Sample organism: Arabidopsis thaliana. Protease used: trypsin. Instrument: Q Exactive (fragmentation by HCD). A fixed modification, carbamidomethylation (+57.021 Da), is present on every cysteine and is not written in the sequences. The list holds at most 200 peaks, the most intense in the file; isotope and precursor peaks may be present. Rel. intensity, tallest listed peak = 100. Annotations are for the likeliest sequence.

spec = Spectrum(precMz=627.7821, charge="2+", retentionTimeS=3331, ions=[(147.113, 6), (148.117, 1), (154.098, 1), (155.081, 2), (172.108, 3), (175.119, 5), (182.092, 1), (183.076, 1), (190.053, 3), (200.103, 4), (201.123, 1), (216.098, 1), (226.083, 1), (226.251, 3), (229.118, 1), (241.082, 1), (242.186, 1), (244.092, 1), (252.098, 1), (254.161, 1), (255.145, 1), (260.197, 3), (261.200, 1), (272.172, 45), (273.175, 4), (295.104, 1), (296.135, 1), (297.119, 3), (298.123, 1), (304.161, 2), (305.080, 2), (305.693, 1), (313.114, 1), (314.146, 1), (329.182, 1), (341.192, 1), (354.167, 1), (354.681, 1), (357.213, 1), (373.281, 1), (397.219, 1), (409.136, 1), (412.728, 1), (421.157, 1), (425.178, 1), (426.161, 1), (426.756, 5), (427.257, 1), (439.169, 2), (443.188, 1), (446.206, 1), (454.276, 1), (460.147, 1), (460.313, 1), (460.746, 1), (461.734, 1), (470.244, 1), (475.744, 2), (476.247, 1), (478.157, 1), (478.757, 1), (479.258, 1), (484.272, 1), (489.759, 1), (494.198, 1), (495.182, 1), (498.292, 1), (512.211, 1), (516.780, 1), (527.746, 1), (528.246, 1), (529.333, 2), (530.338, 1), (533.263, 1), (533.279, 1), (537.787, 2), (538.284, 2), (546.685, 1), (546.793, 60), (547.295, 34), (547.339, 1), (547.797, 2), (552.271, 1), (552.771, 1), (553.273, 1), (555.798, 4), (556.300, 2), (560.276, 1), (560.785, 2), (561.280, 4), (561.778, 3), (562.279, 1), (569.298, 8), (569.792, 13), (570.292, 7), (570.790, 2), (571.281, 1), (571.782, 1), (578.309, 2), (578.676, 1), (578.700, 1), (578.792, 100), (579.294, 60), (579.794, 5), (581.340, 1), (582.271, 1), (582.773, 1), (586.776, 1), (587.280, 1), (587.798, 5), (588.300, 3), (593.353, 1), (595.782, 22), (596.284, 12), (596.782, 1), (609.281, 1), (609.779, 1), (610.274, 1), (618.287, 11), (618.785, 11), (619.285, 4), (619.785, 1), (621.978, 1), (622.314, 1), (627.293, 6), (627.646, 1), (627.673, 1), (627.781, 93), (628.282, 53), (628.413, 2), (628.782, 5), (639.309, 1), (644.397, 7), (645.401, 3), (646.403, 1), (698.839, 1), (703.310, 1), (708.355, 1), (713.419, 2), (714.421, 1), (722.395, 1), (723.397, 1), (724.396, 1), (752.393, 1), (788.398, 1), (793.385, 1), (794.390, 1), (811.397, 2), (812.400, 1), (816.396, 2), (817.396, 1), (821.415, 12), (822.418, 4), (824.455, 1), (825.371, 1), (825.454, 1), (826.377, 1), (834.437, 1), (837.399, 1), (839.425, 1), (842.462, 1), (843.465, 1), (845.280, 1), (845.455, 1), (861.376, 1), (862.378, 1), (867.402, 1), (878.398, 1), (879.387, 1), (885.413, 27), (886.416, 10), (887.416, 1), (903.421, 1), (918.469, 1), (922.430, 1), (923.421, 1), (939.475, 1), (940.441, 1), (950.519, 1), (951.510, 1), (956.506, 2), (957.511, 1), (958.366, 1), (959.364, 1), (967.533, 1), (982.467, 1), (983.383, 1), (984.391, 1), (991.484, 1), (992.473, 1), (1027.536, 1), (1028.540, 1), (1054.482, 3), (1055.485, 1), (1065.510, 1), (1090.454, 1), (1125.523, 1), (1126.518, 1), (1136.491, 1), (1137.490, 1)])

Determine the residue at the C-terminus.
Arginine (R).

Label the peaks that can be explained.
[(175.119, "y1+"), (190.053, "b1+"), (201.123, "int(DL-CO)"), (229.118, "int(DL)"), (241.082, "b2-CH4SO+"), (254.161, "y2-H2O+"), (255.145, "y2-NH3+"), (272.172, "y2+"), (273.175, "y2+ M+1"), (305.080, "b2+"), (305.693, "y5-H3PO4++"), (341.192, "y3-H3PO4+"), (354.167, "b3-CH4SO+"), (354.681, "y5++"), (421.157, "y3-H2O+"), (426.756, "y7-H3PO4++"), (427.257, "y7-H3PO4++ M+1"), (439.169, "y3+"), (454.276, "y4-H3PO4+"), (475.744, "y7++"), (476.247, "y7++ M+1"), (484.272, "y8-H3PO4++"), (533.263, "y8++"), (578.792, "precursor-H3PO4++"), (579.294, "precursor-H3PO4++ M+1"), (579.794, "precursor-H3PO4++ M+2"), (595.782, "precursor-CH4SO++"), (596.284, "precursor-CH4SO++ M+1"), (596.782, "precursor-CH4SO++ M+2"), (627.781, "precursor++"), (628.282, "precursor++ M+1"), (628.782, "precursor++ M+2"), (639.309, "b5-CH4SO+"), (703.310, "b5+"), (708.355, "y5+"), (752.393, "b6-CH4SO+"), (788.398, "a6+"), (816.396, "b6+"), (817.396, "b6+ M+1"), (837.399, "y6+"), (885.413, "b7-H3PO4+"), (886.416, "b7-H3PO4+ M+1"), (887.416, "b7-H3PO4+ M+2"), (967.533, "y8-H3PO4+"), (982.467, "b8-H3PO4+"), (983.383, "b7+"), (984.391, "b7+ M+1"), (1065.510, "y8+")]

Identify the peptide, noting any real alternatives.
(ac)-M(ox)DLERLS(ph)PR [99%]

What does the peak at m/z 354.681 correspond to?
The peak at m/z 354.681 is the ion y5++, which here means the last 5 residues (RLSPR), charge 2+.

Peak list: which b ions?
b1, b2, b5, b6 and b7.